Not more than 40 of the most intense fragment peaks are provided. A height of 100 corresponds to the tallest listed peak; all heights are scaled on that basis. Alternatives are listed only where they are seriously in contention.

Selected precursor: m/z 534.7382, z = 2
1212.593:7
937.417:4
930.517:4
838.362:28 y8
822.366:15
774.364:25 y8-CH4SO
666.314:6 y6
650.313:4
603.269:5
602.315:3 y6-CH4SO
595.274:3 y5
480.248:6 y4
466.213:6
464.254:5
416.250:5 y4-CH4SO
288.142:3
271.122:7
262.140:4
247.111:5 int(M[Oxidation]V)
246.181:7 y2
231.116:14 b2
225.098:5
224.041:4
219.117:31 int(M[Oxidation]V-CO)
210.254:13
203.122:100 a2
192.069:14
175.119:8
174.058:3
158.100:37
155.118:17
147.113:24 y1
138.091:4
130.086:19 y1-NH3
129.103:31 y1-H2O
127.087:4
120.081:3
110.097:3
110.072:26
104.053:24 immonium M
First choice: MVGDADSM[Oxidation]VK
Confidence: secure
Other contenders: none
Precursor mass error: -0.8 ppm
Explained intensity: 62%
Neutral mass: 1067.462 Da

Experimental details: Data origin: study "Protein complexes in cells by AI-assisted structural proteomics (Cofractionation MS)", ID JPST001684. In terms of species, the sample is from Bacillus subtilis subsp. subtilis str. 168. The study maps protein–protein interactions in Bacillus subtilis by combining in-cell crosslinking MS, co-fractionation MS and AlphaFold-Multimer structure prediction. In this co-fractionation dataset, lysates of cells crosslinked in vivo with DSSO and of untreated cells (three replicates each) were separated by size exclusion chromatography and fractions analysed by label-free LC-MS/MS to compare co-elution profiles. Experimental condition: strain: 168. Cleaved with trypsin. Mass spectrometer used: Q Exactive.